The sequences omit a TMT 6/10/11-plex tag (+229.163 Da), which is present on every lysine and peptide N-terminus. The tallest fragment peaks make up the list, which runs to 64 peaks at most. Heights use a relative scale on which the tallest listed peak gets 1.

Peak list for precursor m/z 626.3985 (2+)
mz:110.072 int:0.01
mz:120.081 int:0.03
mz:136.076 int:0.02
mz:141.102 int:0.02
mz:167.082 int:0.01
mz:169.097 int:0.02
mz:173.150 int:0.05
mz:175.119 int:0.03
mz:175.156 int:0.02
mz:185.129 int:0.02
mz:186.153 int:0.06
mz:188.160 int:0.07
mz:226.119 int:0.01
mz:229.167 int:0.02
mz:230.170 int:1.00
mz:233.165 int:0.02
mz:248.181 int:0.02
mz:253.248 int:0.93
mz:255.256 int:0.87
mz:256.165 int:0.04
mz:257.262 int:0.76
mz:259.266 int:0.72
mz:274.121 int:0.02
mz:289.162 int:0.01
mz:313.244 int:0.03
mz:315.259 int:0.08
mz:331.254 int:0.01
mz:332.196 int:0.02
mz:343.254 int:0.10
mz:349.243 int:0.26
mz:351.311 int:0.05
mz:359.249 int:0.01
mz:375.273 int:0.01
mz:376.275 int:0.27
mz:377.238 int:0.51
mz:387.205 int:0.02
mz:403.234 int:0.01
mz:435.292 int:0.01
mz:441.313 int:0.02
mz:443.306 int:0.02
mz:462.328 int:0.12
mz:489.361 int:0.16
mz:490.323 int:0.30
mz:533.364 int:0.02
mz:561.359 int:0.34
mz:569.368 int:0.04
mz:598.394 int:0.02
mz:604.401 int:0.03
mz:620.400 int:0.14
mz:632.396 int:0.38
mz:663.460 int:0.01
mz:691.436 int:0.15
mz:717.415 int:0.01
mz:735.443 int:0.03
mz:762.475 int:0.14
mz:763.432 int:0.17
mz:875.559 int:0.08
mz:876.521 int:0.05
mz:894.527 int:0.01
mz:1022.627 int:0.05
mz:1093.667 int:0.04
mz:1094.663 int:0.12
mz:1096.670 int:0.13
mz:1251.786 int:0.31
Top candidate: FIAAMLK
Confidence: confident
Modified residues: only the fixed ones
Calculated monoisotopic mass: 1250.7826 Da
Share of listed intensity explained: 50%
Protein: Peroxidase (KIW84_065152, A0A9D4WDI6)
Residues: 303-309
Species: Pisum sativum
Measured neutral mass: 1250.782 Da
Stretches of unproven order: none
Matched peaks:
mz,ion
120.081,F immonium
230.170,whole tag
256.165,IAA internal
274.121,AAM internal
349.243,a1
359.249,y1-NH3
376.275,y1
377.238,b1
387.205,IAAM internal
462.328,a2
489.361,y2
490.323,b2
533.364,a3
561.359,b3
604.401,a4
620.400,y3
632.396,b4
691.436,y4
735.443,a5
762.475,y5
763.432,b5
875.559,y6
876.521,b6
1251.786,precursor

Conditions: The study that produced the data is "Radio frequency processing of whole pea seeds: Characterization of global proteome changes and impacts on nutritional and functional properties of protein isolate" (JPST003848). Source organism: Lathyrus oleraceus subsp. oleraceus. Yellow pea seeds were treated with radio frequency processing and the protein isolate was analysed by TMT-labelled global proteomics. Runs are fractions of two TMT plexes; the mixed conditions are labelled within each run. Conditions of this sample: material: seed protein isolate. Proteins were digested with trypsin. The mass spectrometer was Q Exactive.